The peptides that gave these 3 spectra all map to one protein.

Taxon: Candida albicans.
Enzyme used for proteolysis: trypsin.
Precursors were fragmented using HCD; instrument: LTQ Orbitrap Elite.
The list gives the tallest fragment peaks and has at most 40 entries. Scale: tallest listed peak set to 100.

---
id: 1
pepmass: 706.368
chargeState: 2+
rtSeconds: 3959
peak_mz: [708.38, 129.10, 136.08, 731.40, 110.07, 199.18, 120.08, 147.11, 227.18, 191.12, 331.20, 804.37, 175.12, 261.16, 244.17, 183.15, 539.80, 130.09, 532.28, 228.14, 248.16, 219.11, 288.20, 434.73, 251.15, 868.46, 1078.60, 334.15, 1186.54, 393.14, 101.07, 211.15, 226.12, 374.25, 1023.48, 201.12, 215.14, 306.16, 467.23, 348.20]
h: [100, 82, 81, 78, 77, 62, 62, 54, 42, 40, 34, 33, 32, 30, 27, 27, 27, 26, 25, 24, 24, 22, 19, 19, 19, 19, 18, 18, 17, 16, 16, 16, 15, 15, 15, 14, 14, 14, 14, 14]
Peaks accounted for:
  147.11 y_1+
  248.16 y_2+
  731.40 y_7+
  868.46 y_8+
  434.73 y_8++
  1078.60 y_10+
  539.80 y_10++
  219.11 b_2+
  129.10 y_1-H2O+
  130.09 y_1-NH3+
  191.12 a_2+
  348.20 internal PIH
  110.07 immonium H
  120.08 immonium F
Hits:
1. AFDPIHPGDTLTK | 99%

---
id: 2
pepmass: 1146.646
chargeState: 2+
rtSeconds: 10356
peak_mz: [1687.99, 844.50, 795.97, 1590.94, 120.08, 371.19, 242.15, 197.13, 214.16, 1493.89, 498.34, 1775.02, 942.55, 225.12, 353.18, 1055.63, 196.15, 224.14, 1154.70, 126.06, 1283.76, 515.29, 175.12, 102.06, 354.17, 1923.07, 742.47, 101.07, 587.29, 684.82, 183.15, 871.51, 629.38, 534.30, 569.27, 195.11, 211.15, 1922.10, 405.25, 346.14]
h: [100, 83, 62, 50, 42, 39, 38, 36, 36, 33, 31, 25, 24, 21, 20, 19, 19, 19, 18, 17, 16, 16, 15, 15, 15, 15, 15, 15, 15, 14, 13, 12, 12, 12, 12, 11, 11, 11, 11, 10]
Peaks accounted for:
  175.12 y_1+
  498.34 y_4+
  629.38 y_5+
  742.47 y_6+
  871.51 y_7+
  942.55 y_8+
  1055.63 y_9+
  1154.70 y_10+
  1283.76 y_11+
  1493.89 y_13+
  1590.94 y_14+
  795.97 y_14++
  1687.99 y_15+
  844.50 y_15++
  1775.02 y_16+
  1922.10 y_17+
  242.15 b_2+
  371.19 b_3+
  224.14 b_2-H2O+
  225.12 b_2-NH3+
  353.18 b_3-H2O+
  354.17 b_3-NH3+
  587.29 b_5-H2O+
  101.07 a_1+
  214.16 a_2+
  183.15 internal PI-CO
  195.11 internal PP
  211.15 internal PI
  405.25 internal PPPI
  534.30 internal PPPIE
  102.06 immonium E
  120.08 immonium F
Hits:
1. QLEFSPPPIEVLAELMPILR | 99%

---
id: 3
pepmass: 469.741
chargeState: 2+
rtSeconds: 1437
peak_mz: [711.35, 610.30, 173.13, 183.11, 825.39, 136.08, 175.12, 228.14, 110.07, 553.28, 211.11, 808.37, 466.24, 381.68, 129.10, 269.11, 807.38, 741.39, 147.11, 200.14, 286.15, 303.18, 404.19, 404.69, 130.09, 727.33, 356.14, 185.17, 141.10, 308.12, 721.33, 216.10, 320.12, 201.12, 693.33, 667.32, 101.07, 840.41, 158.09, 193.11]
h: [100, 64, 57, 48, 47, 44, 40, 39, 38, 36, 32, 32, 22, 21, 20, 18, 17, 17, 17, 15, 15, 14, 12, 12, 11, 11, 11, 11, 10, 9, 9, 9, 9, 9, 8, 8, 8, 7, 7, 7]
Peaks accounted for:
  175.12 y_1+
  303.18 y_2+
  466.24 y_3+
  553.28 y_4+
  610.30 y_5+
  711.35 y_6+
  825.39 y_7+
  228.14 b_2+
  158.09 y_1-NH3+
  286.15 y_2-NH3+
  693.33 y_6-H2O+
  807.38 y_7-H2O+
  808.37 y_7-NH3+
  404.19 y_7-H2O++
  404.69 y_7-NH3++
  211.11 b_2-NH3+
  200.14 a_2+
  216.10 internal NT
  101.07 immonium Q
  136.08 immonium Y
Hits:
1. LNTGSYQR | 99%

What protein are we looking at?
L-lactate dehydrogenase (cytochrome) (CYB2, Q5AKX8).

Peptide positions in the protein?
AFDPIHPGDTLTK (53-65), LNTGSYQR (210-217), QLEFSPPPIEVLAELMPILR (426-445).

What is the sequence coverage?
covered=41; length=560 residues; coverage=7%